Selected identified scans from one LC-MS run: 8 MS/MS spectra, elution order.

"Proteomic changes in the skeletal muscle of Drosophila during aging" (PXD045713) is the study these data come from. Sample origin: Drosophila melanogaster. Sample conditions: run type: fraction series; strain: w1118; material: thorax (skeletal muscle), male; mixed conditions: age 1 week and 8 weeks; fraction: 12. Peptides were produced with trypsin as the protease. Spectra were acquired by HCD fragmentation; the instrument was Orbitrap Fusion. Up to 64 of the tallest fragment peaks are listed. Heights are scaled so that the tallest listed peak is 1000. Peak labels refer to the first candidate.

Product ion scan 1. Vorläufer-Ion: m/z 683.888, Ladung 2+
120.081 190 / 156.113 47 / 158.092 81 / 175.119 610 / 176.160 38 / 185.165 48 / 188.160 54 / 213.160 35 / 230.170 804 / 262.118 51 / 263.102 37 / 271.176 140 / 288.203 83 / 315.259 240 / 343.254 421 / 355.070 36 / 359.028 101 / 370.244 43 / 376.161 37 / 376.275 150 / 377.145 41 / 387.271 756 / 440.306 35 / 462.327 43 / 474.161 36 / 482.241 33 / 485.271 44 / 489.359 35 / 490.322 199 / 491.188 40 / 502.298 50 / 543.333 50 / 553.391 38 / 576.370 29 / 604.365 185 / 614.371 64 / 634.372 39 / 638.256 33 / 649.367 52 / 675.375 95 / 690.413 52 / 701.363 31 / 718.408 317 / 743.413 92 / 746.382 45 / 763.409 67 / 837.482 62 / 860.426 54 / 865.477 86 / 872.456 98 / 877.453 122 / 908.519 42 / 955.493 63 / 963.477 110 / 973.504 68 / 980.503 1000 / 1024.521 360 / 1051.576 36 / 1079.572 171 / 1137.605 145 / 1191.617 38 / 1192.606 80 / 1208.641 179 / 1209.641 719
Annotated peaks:
175.12,y1+
288.20,y2+
387.27,y3+
502.30,y4+
649.37,y5+
763.41,y6+
877.45,y7+
1024.52,y8+
343.25,b1+
490.32,b2+
604.37,b3+
718.41,b4+
865.48,b5+
980.50,b6+
1079.57,b7+
158.09,y1-NH3+
271.18,y2-NH3+
370.24,y3-NH3+
485.27,y4-NH3+
746.38,y6-NH3+
860.43,y7-NH3+
963.48,b6-NH3+
315.26,a1+
462.33,a2+
576.37,a3+
690.41,a4+
837.48,a5+
1051.58,a7+
675.38,prec-NH3++
185.17,int. VL-CO
213.16,int. VL
262.12,int. FN
263.10,int. FD
376.16,int. FNN
377.15,int. NFD
491.19,int. NNFD
120.08,immonium F
230.17,intact tag
Sequence: (tmt)-LFNNFDVLR
How sure: 0.99
Lower-ranked matches: nothing close
Share of listed intensity explained: 74%

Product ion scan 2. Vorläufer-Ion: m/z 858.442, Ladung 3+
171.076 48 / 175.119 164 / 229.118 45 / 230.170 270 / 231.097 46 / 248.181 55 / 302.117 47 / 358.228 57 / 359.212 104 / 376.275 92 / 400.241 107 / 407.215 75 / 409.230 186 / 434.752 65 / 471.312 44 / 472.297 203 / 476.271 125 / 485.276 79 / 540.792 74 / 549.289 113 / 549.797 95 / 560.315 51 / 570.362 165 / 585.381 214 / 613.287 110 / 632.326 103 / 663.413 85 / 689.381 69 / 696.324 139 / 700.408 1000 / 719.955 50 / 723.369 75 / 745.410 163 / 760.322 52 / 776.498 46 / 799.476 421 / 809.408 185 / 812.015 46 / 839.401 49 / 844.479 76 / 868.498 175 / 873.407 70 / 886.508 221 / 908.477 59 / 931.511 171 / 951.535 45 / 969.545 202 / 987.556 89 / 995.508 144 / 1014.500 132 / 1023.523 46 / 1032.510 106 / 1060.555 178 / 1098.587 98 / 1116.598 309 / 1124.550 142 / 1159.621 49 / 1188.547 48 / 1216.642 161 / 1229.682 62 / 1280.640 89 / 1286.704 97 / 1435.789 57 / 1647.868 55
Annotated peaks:
175.12,y1+
409.23,y3+
613.29,y5+
760.32,y6+
873.41,y7+
1188.55,y10+
359.21,b1+
472.30,b2+
585.38,b3+
700.41,b4+
799.48,b5+
886.51,b6+
987.56,b7+
1116.60,b8+
1229.68,b9+
1286.70,b10+
549.29,y5-CH4SO+
696.32,y6-CH4SO+
809.41,y7-CH4SO+
908.48,y8-CH4SO+
995.51,y9-CH4SO+
1124.55,y10-CH4SO+
1280.64,y12-CH4SO+
868.50,b6-H2O+
969.55,b7-H2O+
1098.59,b8-H2O+
229.12,int. ID
231.10,int. TE
302.12,int. GM(ox)P
230.17,intact tag
Sequence: (tmt)-EIIDVSTELGVESVIM(ox)GM(ox)PHR
How sure: 0.99
Lower-ranked matches: nothing close
Share of listed intensity explained: 64%
Organism: Drosophila melanogaster

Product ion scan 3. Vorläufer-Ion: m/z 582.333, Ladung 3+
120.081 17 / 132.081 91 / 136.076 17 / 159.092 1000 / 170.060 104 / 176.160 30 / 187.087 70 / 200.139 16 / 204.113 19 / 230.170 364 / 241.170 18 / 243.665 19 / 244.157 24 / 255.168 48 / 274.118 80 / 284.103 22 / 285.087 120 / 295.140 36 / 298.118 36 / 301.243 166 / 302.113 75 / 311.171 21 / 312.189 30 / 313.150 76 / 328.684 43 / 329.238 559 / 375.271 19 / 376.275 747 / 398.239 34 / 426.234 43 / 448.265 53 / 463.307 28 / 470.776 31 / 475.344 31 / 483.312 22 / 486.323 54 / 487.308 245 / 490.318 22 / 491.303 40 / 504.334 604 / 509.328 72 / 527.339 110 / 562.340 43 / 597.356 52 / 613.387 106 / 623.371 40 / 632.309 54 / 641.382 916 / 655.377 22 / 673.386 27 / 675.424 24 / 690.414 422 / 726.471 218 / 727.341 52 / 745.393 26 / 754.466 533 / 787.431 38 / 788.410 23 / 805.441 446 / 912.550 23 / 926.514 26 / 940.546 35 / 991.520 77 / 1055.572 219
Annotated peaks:
376.28,y1+
504.33,y2+
690.41,y3+
805.44,y4+
991.52,y5+
329.24,b1+
527.34,b3+
641.38,b4+
754.47,b5+
940.55,b6+
1055.57,b7+
486.32,y2-H2O+
487.31,y2-NH3+
244.16,y2-NH3++
673.39,y3-NH3+
787.43,y4-H2O+
788.41,y4-NH3+
509.33,b3-H2O+
623.37,b4-H2O+
301.24,a1+
613.39,a4+
726.47,a5+
912.55,a6+
274.12,int. WD-CO
295.14,int. PTN-H2O
302.11,int. WD
313.15,int. PTN
426.23,int. PTNL
727.34,int. PTNLWD
159.09,immonium W
230.17,intact tag
Sequence: (tmt)-VPTNLWDWQK(tmt)
How sure: 0.99
Lower-ranked matches: nothing close
Share of listed intensity explained: 86%
Organism: Drosophila melanogaster

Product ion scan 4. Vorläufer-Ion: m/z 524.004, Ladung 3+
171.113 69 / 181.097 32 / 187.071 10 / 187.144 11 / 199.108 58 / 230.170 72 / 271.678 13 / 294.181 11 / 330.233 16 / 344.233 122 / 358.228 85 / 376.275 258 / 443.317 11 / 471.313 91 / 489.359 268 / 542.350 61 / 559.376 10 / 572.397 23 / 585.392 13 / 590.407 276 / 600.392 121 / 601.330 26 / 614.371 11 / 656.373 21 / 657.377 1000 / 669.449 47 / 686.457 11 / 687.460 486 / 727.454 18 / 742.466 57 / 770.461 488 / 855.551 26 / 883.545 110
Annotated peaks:
376.28,y1+
489.36,y2+
590.41,y3+
687.46,y4+
344.23,y4++
358.23,b1+
471.31,b2+
542.35,b3+
657.38,b4+
770.46,b5+
883.55,b6+
572.40,y3-H2O+
669.45,y4-H2O+
330.23,a1+
443.32,a2+
742.47,a5+
855.55,a6+
171.11,int. PT-CO
181.10,int. PT-H2O
187.07,int. AD
199.11,int. PT
230.17,intact tag
Sequence: (tmt)-QLADLLPTIK(tmt)
How sure: 0.99
Lower-ranked matches: nothing close
Share of listed intensity explained: 93%

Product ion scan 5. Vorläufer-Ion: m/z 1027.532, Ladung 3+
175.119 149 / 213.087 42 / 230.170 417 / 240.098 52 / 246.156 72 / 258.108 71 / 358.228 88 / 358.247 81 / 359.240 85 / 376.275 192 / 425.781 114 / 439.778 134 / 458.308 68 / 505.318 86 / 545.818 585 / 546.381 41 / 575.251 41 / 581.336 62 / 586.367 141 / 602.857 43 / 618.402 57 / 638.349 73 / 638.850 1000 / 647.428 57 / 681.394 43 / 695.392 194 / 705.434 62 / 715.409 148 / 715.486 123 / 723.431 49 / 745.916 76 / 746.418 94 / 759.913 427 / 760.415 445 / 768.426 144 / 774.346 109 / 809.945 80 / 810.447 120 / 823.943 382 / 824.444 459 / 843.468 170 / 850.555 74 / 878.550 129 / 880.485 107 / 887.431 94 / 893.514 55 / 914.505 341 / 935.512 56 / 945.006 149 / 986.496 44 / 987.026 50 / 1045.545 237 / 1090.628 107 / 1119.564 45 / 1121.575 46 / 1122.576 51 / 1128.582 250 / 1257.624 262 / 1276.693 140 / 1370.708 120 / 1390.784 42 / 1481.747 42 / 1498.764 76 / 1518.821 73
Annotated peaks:
175.12,y1+
246.16,y2+
359.24,y3+
458.31,y4+
586.37,y5+
715.41,y6+
843.47,y7+
914.51,y8+
1045.55,y9+
358.23,b1+
715.49,b2+
358.25,b2++
878.55,b3+
439.78,b3++
1090.63,b5+
545.82,b5++
581.34,b6++
1276.69,b7+
638.85,b7++
695.39,b8++
1518.82,b9+
759.91,b9++
823.94,b10++
880.49,b11++
945.01,b12++
1119.56,b15++
1128.58,y10-CH4SO+
1257.62,y11-CH4SO+
1370.71,y12-CH4SO+
1498.76,y13-CH4SO+
850.56,a3+
213.09,int. PD
240.10,int. EQ-H2O
258.11,int. EQ
230.17,intact tag
760.42,b9++ isotope
824.44,b10++ isotope
Sequence: (tmt)-QK(tmt)YPDADLEQLEM(ox)MAQEQVLAR
How sure: 0.98
Lower-ranked matches: nothing close
Share of listed intensity explained: 79%
Organism: Drosophila melanogaster

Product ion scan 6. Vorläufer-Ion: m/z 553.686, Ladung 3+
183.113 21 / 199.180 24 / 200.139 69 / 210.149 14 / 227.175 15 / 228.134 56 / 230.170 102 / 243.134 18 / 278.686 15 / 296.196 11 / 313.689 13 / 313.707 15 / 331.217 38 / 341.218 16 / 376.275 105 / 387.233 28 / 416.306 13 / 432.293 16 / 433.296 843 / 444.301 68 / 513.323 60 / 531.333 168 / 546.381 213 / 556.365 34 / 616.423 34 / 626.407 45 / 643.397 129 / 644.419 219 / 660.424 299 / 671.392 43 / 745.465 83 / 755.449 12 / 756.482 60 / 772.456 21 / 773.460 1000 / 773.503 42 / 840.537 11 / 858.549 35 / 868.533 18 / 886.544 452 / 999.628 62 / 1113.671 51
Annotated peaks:
376.28,y1+
433.30,y2+
546.38,y3+
660.42,y4+
773.50,y5+
331.22,b1+
444.30,b2+
531.33,b3+
644.42,b4+
773.46,b5+
886.54,b6+
999.63,b7+
1113.67,b8+
643.40,y4-NH3+
756.48,y5-NH3+
513.32,b3-H2O+
626.41,b4-H2O+
755.45,b5-H2O+
868.53,b6-H2O+
416.31,a2+
616.42,a4+
745.47,a5+
858.55,a6+
199.18,int. LL-CO
200.14,int. LN-CO
227.18,int. LL
228.13,int. LN
243.13,int. LE
341.22,int. LLN
230.17,intact tag
Sequence: (tmt)-TISLELLNIGK(tmt)
How sure: 0.99
Lower-ranked matches: nothing close
Share of listed intensity explained: 95%

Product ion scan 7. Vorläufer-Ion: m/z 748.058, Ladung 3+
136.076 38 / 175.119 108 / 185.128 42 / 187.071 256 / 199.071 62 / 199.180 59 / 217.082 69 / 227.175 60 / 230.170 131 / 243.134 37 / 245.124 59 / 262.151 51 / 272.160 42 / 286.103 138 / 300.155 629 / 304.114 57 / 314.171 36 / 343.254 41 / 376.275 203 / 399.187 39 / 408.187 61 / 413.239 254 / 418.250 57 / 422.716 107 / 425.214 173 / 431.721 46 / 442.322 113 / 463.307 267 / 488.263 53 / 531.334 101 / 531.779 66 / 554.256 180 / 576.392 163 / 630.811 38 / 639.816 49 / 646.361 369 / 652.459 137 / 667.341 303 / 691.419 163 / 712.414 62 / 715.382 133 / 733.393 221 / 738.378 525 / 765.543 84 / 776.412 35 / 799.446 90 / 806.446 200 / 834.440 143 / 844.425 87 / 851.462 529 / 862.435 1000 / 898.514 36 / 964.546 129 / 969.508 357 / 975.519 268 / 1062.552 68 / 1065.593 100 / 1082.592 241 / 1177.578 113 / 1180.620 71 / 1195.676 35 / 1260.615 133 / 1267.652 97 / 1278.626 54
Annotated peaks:
175.12,y1+
262.15,y2+
425.21,y3+
554.26,y4+
667.34,y5+
738.38,y6+
851.46,y7+
964.55,y8+
1065.59,y9+
1180.62,y10+
1267.65,y11+
418.25,b2+
531.33,b3+
646.36,b4+
733.39,b5+
862.44,b6+
975.52,b7+
1062.55,b8+
1177.58,b9+
1278.63,b10+
245.12,y2-NH3+
408.19,y3-NH3+
834.44,y7-NH3+
715.38,b5-H2O+
844.43,b6-H2O+
1260.62,b10-H2O+
185.13,int. LA
199.07,int. SE-H2O
199.18,int. LL-CO
217.08,int. SE
227.18,int. LL
243.13,int. EL
286.10,int. SDT-H2O
304.11,int. SDT
314.17,int. AIE
136.08,immonium Y
230.17,intact tag
Sequence: (tmt)-STLDSELSDTLLAIEYSR
How sure: 0.99
Lower-ranked matches: nothing close
Share of listed intensity explained: 61%
Organism: Drosophila melanogaster

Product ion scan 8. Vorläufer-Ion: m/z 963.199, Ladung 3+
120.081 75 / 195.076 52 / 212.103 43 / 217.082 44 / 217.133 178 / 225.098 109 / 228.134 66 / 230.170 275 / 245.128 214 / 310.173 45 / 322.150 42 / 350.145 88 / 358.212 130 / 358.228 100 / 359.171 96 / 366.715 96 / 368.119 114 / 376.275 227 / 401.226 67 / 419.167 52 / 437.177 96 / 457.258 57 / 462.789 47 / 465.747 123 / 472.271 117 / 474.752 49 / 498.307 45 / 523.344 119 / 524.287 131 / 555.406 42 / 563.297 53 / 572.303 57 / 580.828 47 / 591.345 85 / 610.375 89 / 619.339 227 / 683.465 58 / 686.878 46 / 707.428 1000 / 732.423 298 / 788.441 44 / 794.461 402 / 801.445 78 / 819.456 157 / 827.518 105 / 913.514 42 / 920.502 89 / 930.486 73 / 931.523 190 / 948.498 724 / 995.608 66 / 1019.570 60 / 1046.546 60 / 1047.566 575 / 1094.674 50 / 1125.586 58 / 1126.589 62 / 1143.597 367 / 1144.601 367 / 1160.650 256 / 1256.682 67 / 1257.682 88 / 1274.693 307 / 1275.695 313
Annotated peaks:
376.28,y1+
523.34,y2+
610.38,y3+
707.43,y4+
794.46,y5+
931.52,y6+
1046.55,y7+
1143.60,y8+
572.30,y8++
1256.68,y9+
358.23,b1+
472.27,b2+
619.34,b3+
732.42,b4+
819.46,b5+
948.50,b6+
1047.57,b7+
1160.65,b8+
1274.69,b9+
913.51,y6-H2O+
457.26,y6-H2O++
1125.59,y8-H2O+
563.30,y8-H2O++
801.45,b5-H2O+
930.49,b6-H2O+
591.35,a3+
920.50,a6+
1019.57,a7+
212.10,int. NP
217.08,int. SE
217.13,int. PF-CO
225.10,int. HS
228.13,int. IN
245.13,int. PF
322.15,int. HSP
350.15,int. PDH
358.21,int. PFL
359.17,int. NPF
437.18,int. PDHS
120.08,immonium F
230.17,intact tag
1126.59,y8-H2O+ isotope
1144.60,y8+ isotope
1257.68,y9+ isotope
1275.70,b9+ isotope
Sequence: (tmt)-QNFLSEVINPFLLPDHSPSFK(tmt)
How sure: 0.99
Lower-ranked matches: nothing close
Share of listed intensity explained: 87%
Organism: Drosophila melanogaster